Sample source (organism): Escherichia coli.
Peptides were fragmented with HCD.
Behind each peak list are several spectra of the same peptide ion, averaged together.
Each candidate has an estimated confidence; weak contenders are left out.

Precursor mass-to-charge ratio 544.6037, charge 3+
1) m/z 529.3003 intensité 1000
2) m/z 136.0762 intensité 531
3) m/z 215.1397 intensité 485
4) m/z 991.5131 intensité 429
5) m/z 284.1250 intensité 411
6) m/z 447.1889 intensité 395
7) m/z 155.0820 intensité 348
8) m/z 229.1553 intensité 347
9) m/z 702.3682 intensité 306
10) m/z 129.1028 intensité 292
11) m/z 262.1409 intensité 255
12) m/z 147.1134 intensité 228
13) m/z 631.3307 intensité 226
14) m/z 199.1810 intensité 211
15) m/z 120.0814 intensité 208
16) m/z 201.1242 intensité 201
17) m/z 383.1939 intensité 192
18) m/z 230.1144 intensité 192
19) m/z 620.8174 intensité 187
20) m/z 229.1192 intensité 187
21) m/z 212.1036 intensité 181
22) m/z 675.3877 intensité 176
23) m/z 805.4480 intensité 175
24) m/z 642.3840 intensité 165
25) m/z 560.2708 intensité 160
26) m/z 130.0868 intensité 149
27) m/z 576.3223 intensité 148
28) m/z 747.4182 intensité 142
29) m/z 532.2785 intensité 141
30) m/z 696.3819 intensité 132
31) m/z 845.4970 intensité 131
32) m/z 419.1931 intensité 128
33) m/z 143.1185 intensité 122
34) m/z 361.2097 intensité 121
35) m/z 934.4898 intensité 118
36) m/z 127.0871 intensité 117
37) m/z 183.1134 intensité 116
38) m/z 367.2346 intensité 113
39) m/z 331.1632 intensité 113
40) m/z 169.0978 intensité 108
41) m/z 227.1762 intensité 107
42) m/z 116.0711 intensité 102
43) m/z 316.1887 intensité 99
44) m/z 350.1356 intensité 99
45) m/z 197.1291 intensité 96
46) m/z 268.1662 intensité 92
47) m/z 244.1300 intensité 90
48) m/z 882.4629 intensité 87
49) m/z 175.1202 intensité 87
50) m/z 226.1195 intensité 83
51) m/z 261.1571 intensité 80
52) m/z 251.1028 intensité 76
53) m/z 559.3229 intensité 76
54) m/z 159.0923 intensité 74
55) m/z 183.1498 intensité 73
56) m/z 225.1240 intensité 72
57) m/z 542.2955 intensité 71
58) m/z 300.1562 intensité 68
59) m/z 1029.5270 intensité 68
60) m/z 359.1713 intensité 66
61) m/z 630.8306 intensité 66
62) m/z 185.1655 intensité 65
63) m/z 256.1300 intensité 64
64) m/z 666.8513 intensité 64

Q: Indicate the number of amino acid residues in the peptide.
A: 13 amino acid residues.

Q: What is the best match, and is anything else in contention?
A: LDYPNFWHQGNLK (98%)

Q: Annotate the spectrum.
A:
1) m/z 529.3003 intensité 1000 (?)
2) m/z 136.0762 intensité 531 (Y immonium)
3) m/z 215.1397 intensité 485 (?)
4) m/z 991.5131 intensité 429 (?)
5) m/z 284.1250 intensité 411 (?)
6) m/z 447.1889 intensité 395 (?)
7) m/z 155.0820 intensité 348 (?)
8) m/z 229.1553 intensité 347 (?)
9) m/z 702.3682 intensité 306 (?)
10) m/z 129.1028 intensité 292 (y1-H2O)
11) m/z 262.1409 intensité 255 (?)
12) m/z 147.1134 intensité 228 (y1)
13) m/z 631.3307 intensité 226 (?)
14) m/z 199.1810 intensité 211 (?)
15) m/z 120.0814 intensité 208 (F immonium)
16) m/z 201.1242 intensité 201 (a2)
17) m/z 383.1939 intensité 192 (?)
18) m/z 230.1144 intensité 192 (?)
19) m/z 620.8174 intensité 187 (y10++)
20) m/z 229.1192 intensité 187 (b2)
21) m/z 212.1036 intensité 181 (?)
22) m/z 675.3877 intensité 176 (?)
23) m/z 805.4480 intensité 175 (?)
24) m/z 642.3840 intensité 165 (?)
25) m/z 560.2708 intensité 160 (?)
26) m/z 130.0868 intensité 149 (y1-NH3)
27) m/z 576.3223 intensité 148 (?)
28) m/z 747.4182 intensité 142 (?)
29) m/z 532.2785 intensité 141 (?)
30) m/z 696.3819 intensité 132 (y6)
31) m/z 845.4970 intensité 131 (?)
32) m/z 419.1931 intensité 128 (?)
33) m/z 143.1185 intensité 122 (?)
34) m/z 361.2097 intensité 121 (?)
35) m/z 934.4898 intensité 118 (?)
36) m/z 127.0871 intensité 117 (?)
37) m/z 183.1134 intensité 116 (?)
38) m/z 367.2346 intensité 113 (?)
39) m/z 331.1632 intensité 113 (?)
40) m/z 169.0978 intensité 108 (?)
41) m/z 227.1762 intensité 107 (?)
42) m/z 116.0711 intensité 102 (?)
43) m/z 316.1887 intensité 99 (?)
44) m/z 350.1356 intensité 99 (?)
45) m/z 197.1291 intensité 96 (?)
46) m/z 268.1662 intensité 92 (?)
47) m/z 244.1300 intensité 90 (?)
48) m/z 882.4629 intensité 87 (y7)
49) m/z 175.1202 intensité 87 (?)
50) m/z 226.1195 intensité 83 (?)
51) m/z 261.1571 intensité 80 (?)
52) m/z 251.1028 intensité 76 (?)
53) m/z 559.3229 intensité 76 (y5)
54) m/z 159.0923 intensité 74 (W immonium)
55) m/z 183.1498 intensité 73 (?)
56) m/z 225.1240 intensité 72 (?)
57) m/z 542.2955 intensité 71 (y5-NH3)
58) m/z 300.1562 intensité 68 (?)
59) m/z 1029.5270 intensité 68 (y8)
60) m/z 359.1713 intensité 66 (internal PNF)
61) m/z 630.8306 intensité 66 (?)
62) m/z 185.1655 intensité 65 (?)
63) m/z 256.1300 intensité 64 (?)
64) m/z 666.8513 intensité 64 (?)

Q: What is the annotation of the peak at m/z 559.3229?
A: The peak at m/z 559.3229 comes from y5, that is, the last 5 residues (QGNLK), charge 1+.

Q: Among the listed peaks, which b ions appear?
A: b2.

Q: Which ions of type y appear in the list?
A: y1, y5, y6, y7, y8 and y10.

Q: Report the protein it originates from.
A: ATP-dependent RNA helicase HrpA (hrpA, P43329), residues 846 to 858.